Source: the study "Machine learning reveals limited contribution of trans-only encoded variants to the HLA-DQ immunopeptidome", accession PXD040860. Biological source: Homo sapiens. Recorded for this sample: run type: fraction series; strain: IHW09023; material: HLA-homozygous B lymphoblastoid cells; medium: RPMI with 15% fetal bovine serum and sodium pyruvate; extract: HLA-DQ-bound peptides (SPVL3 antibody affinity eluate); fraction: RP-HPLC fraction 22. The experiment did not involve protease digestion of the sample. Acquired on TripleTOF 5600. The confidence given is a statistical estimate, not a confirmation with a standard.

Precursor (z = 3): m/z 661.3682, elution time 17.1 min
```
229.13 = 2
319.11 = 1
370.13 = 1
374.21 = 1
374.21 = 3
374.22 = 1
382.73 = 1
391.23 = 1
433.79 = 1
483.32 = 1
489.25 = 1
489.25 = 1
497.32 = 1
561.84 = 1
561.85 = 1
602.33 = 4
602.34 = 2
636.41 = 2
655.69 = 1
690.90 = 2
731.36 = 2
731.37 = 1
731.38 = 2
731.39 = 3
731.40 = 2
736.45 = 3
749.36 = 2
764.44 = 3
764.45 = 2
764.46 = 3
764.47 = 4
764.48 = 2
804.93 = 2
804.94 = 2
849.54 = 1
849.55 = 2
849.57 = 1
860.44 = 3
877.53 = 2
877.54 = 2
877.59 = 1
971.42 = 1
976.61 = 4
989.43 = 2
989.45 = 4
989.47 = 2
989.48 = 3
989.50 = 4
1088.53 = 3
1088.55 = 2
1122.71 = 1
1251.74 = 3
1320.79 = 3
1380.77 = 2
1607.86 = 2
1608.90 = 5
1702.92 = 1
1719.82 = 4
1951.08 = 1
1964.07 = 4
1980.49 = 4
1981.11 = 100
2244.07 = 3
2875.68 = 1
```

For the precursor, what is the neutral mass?
Computed: 1981.083 Da. Method: (m/z − 1.00728) × 3.

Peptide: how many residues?
16 residues long.

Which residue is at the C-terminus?
That is glutamine (Q).

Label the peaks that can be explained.
374.21 y3
382.73 b6-17^2
391.23 b6^2
489.25 y4
497.32 b8^2
561.84 b9^2
602.33 y5
636.41 b5-17
655.69 precursor-17^3
690.90 b11^2
731.36 y6
764.45 b6-17
804.93 b13^2
860.44 y7
877.54 b7-17
971.42 y8-18
976.61 b8-17
989.45 y8
1088.53 y9
1122.71 b9
1251.74 b10
1380.77 b11
1608.90 b13

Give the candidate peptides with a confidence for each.
LNRRIQLVEEELDRAQ - 99%

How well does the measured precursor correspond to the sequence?
m/z (calc) = 661.3641; error = +6.2 ppm.

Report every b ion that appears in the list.
b6, b8, b9, b10, b11 and b13.

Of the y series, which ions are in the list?
y3, y4, y5, y6, y7, y8 and y9.

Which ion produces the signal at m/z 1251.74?
The peak at m/z 1251.74 is assigned to b10, which represents the first 10 residues (LNRRIQLVEE), charge 1+.